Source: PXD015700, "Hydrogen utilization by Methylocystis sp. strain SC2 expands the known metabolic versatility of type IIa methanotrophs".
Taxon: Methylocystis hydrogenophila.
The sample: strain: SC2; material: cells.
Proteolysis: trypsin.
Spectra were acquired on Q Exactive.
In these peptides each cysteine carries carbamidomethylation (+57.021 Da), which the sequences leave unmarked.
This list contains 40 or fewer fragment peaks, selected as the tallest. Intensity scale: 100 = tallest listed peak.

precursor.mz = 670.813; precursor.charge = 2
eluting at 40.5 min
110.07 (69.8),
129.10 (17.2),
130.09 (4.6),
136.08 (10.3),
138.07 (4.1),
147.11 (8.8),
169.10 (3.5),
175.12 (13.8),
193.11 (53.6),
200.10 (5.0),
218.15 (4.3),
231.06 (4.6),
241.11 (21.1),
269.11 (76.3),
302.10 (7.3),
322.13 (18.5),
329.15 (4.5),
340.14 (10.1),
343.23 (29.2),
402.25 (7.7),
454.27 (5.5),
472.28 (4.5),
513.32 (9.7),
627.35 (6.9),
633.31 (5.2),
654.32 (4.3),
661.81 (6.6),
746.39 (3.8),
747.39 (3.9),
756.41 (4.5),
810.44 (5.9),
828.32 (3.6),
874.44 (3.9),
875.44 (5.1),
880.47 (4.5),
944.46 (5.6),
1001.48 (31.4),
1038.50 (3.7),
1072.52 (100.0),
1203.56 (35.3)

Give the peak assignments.
1072.52,y11
269.11,b2
110.07,imm(H)
1203.56,y12
1001.48,y10
241.11,a2
322.13,b3-H2O
175.12,y1
340.14,b3
513.32,y5
661.81,precursor-H2O++
944.46,y9
756.41,y7

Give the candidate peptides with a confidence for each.
HMAGGMENPLGAR (secure, 99%)

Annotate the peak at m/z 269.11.
m/z: 269.11 | Ion: b2 | Description: the first 2 residues (HM), charge 1+

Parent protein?
L,D-transpeptidase (F7D13_04715, A0ABX6EFI3, Methylocystis rosea), residues 124 to 136; it is shared, with other genes numbering 1.